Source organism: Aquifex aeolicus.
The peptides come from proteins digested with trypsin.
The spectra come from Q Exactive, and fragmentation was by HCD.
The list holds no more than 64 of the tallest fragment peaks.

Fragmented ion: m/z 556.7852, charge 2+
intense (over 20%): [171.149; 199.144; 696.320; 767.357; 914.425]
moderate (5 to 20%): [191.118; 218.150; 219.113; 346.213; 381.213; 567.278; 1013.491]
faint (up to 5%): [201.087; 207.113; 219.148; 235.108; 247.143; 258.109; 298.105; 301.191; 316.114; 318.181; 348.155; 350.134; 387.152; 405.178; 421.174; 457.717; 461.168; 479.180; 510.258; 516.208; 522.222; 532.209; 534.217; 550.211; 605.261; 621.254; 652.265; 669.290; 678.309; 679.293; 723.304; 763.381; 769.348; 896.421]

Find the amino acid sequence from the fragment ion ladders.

Given a precursor m/z of 556.7852 and a charge of 2+, the neutral mass equals 1111.556 Da.

The y ladder begins at 19.018 (water plus a proton) and is read from the C-terminus:
y2 218.150: +199.132 = a mass that would fit A + K
y3 381.213: +163.063 = Y
y4 510.258: +129.045 = E
y5 567.278: +57.020 = G
y6 696.320: +129.042 = E
y7 767.357: +71.037 = A
y8 914.425: +147.068 = F
y9 1013.491: +99.066 = V
Beyond the last y ion, up to the whole peptide (MH+): 99.07 = V

b ions read from the N-terminal end; the starting point is a proton (1.007):
b2 199.144: +198.137 = a mass that would fit V + V
b3 346.213: +147.069 = F

Result: VVFAEGEY[199.132], incomplete where a mass is shown.

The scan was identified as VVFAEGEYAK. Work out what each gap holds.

199.132: AK, 199.132 by calculation
Its calculated mass is 1111.555 Da, and the precursor gives 1111.556.

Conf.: 99%
Annotated peaks: y2 = 218.150; y3 = 381.213; y4 = 510.258; y5 = 567.278; y6 = 696.320; y7 = 767.357; y8 = 914.425; y8^2+ = 457.717; y9 = 1013.491; b2 = 199.144; b3 = 346.213; y6-18 = 678.309; y6-17 = 679.293; y8-18 = 896.421; a2 = 171.149; internal FA-28 = 191.118; internal AE = 201.087; internal YA-28 = 207.113; internal FA = 219.113; internal VF-28 = 219.148; internal YA = 235.108; internal VF = 247.143; internal AEG = 258.109; internal EGE-18 = 298.105; internal EGE = 316.114; internal VFA = 318.181; internal FAE = 348.155; internal GEY = 350.134; internal AEGE = 387.152; internal FAEG = 405.178; internal GEYA = 421.174; internal EGEY = 479.180